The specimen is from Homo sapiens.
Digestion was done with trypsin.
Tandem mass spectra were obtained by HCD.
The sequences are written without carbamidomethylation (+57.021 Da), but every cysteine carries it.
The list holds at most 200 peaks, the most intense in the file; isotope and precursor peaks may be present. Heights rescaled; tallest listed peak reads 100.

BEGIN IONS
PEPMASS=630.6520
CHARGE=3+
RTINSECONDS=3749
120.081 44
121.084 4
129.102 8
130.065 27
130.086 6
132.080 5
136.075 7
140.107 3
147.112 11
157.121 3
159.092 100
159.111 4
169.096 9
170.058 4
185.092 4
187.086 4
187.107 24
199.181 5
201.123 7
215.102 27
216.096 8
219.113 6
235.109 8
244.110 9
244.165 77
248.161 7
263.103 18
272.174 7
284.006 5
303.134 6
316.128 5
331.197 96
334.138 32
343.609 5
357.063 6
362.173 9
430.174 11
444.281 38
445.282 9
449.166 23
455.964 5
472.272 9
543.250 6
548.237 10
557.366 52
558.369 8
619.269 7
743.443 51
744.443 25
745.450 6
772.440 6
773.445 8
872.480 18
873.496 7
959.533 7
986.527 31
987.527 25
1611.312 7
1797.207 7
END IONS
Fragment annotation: {"120.081": "F immonium", "121.084": "F immonium M+1", "129.102": "y1-H2O", "130.086": "y1-NH3", "147.112": "y1", "159.092": "W immonium", "185.092": "internal SP", "187.107": "a2", "201.123": "internal IS", "215.102": "b2", "219.113": "internal FA", "235.109": "internal DF-CO", "244.110": "internal GW", "244.165": "y2", "263.103": "internal DF", "316.128": "internal EW", "331.197": "y3", "334.138": "internal DFA", "362.173": "b3", "430.174": "internal WNE", "444.281": "y4", "445.282": "y4 M+1", "449.166": "internal DFAD", "548.237": "b5", "557.366": "y5", "558.369": "y5 M+1", "743.443": "y6", "744.443": "y6 M+1", "745.450": "y6 M+2", "872.480": "y7", "986.527": "y8", "987.527": "y8 M+1"}
Peptide call: VDFADIGWNEWIISPK, high
PTMs: none; Formula: C90H128N20O25; Theoretical neutral mass: 1888.9359 Da; Mass error: -0.9 ppm; Cleavages seen: 11 of 15; Protein: Growth/differentiation factor 10 (GDF10, P55107); Species: Homo sapiens; Neutral mass: 1888.934 Da; Order not shown by the fragments: V1-D2, A4-D5, I6-W8